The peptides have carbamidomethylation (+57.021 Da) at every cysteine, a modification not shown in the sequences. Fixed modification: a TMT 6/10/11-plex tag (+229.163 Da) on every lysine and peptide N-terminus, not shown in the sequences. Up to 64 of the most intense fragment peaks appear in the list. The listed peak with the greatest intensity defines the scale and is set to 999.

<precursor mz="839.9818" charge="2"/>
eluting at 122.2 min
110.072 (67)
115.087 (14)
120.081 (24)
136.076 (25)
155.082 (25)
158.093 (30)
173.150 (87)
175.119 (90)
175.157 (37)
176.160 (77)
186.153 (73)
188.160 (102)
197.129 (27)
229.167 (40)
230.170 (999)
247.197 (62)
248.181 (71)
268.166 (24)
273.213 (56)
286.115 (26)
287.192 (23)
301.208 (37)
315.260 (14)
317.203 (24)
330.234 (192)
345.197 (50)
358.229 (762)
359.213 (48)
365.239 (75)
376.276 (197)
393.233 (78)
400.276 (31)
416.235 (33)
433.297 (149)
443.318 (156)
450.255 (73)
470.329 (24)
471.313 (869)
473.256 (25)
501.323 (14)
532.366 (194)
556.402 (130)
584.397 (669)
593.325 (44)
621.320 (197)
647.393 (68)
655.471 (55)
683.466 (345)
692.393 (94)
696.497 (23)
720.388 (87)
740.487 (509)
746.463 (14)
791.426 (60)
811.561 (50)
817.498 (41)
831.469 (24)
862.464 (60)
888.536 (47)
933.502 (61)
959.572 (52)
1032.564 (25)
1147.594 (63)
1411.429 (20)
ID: YGGNVAAAVDVGK
Chance of being right: 0.99
Mods: only the fixed ones
Elemental formula: C69[13C]8H125N17[15N]2O22
Monoisotopic mass: 1677.9456 Da
Share of listed intensity explained: 35%
Cleavages seen: 11 of 12
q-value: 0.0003
Order taken from the database: G3-N4
Matched peaks: 376.28 y1 | 433.30 y2 | 532.37 y3 | 647.39 y4 | 746.46 y5 | 817.50 y6 | 888.54 y7 | 959.57 y8 | 393.23 b1 | 450.26 b2 | 621.32 b4 | 720.39 b5 | 791.43 b6 | 862.46 b7 | 933.50 b8 | 1032.56 b9 | 1147.59 b10 | 365.24 a1 | 593.33 a4 | 692.39 a5 | 831.47 precursor-17^2 | 136.08 immonium Y | 230.17 tag ion

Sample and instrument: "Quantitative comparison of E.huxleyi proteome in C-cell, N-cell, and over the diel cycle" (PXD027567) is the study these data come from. Sampled organism(s): Emiliania huxleyi. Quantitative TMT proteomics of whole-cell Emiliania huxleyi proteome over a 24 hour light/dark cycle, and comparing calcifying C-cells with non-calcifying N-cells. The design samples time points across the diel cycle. Enzymatic digestion was performed using trypsin. Fragmentation: HCD; instrument: Q Exactive HF.